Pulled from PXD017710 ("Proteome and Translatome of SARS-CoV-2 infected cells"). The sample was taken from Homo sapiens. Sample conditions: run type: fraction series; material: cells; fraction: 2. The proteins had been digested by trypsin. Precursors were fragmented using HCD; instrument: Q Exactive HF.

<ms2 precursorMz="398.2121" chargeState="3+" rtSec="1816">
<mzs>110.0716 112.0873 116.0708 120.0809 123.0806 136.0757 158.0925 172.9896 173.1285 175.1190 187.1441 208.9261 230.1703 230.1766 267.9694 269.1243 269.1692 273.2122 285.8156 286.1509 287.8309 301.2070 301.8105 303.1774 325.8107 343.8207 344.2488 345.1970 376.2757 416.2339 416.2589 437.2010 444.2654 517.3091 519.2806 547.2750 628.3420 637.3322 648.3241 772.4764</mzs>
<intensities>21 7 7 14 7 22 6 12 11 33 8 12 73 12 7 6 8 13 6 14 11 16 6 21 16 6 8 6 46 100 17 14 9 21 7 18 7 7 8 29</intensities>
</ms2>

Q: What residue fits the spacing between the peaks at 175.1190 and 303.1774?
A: The residue mass of glutamine (Q) is 128.0586, which matches the gap of 128.0584.

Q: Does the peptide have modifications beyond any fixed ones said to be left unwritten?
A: Yes: a TMT 6/10/11-plex tag on the N-terminus.

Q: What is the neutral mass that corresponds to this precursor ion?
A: By the relation M = (m/z − 1.00728) × 3, M is 1191.614 Da.

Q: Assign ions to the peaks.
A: 175.1190 (y1 +R), 303.1774 (y2 +Q), 416.2589 (y3 +L), 517.3091 (y4 +T), 301.2070 (b1 +[+229.1629]-A), 416.2339 (b2 +D), 547.2750 (b3 +M), 158.0925 (y1-NH3), 286.1509 (y2-NH3), 628.3420 (y5-H2O), 273.2122 (a1), 519.2806 (a3), 112.0873 (immonium R-NH3), 230.1703 (whole tag)

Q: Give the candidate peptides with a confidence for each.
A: [+229.1629]-ADMETLQR
Confidence in the match: confident

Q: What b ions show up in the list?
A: b1, b2 and b3.

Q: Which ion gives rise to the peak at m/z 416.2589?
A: mz=416.2589; ion=y3; description=the last 3 residues (LQR), charge 1+

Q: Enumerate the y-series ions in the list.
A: y1, y2, y3 and y4.

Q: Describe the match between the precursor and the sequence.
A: That is an error of +2.0 ppm, since the calculated m/z is 398.2113.